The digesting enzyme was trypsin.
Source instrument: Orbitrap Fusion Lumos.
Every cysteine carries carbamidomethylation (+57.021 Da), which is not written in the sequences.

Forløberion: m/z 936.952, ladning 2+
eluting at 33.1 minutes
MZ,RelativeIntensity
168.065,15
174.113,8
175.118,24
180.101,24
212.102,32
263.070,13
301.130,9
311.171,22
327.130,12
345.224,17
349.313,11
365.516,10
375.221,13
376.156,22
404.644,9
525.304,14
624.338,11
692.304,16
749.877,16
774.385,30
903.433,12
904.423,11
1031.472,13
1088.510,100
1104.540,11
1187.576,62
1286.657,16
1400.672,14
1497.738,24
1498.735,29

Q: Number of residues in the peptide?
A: 16 residues long.

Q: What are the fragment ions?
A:
175.118  y1 +R
345.224  y3 +VA
774.385  y6 +HYE
903.433  y7 +E
1088.510  y9 +GQ
1187.576  y10 +V
1286.657  y11 +V
1400.672  y12 +N
1497.738  y13 +P
376.156  b3 +IM(+15.99)D
212.102  internal PN
263.070  internal M(+15.99)D
301.130  internal HY
311.171  internal PNV
327.130  internal DPN
1498.735  y13 isotope

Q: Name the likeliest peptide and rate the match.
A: IM(+15.99)DPNVVGQEHYEVAR
Reliability: 99%
Lower-ranked matches: none

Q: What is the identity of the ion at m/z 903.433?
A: The ion y7 accounts for m/z 903.433: the last 7 residues (EHYEVAR), charge 1+.

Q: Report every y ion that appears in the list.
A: y1, y3, y6, y7, y9, y10, y11, y12 and y13.